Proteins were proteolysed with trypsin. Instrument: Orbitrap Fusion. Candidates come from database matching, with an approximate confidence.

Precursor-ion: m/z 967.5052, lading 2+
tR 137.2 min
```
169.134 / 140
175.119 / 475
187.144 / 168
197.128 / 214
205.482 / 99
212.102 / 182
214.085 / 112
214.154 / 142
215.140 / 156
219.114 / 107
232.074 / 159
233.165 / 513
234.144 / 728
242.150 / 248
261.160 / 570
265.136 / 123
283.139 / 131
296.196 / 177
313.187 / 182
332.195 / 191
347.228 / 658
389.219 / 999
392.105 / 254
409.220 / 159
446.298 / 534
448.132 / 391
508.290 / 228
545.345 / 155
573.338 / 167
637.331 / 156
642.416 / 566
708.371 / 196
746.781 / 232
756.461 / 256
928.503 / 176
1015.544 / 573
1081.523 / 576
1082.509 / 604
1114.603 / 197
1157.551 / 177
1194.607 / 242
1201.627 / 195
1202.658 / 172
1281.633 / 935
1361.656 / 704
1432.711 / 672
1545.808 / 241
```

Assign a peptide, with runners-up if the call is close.
  FLQLAC[Carbamidomethyl]SVSGDNPVVISK [firm, 99%]

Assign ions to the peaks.
| m/z | ion |
|---|---|
| 389.219 | b3 |
| 234.144 | y2 |
| 1361.656 | y13 |
| 1432.711 | y14 |
| 347.228 | y3 |
| 1015.544 | y10 |
| 261.160 | b2 |
| 642.416 | y6 |
| 446.298 | y4 |
| 233.165 | a2 |
| 756.461 | y7 |
| 242.150 | int LQ |
| 1545.808 | y15 |
| 197.128 | int PV |
| 1114.603 | y11 |
| 1201.627 | y12 |
| 212.102 | int NP |
| 313.187 | int QLA |
| 296.196 | int PVV |
| 928.503 | y9 |
| 573.338 | b5 |
| 232.074 | int AC[Carbamidomethyl] |
| 545.345 | a5 |
| 214.154 | int LQ-28 |
| 169.134 | int PV-28 |

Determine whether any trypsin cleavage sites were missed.
No missed sites.

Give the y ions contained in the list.
y2, y3, y4, y6, y7, y9, y10, y11, y12, y13, y14 and y15.

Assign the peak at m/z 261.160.
The peak at m/z 261.160 is assigned to b2, which represents the first 2 residues (FL), charge 1+.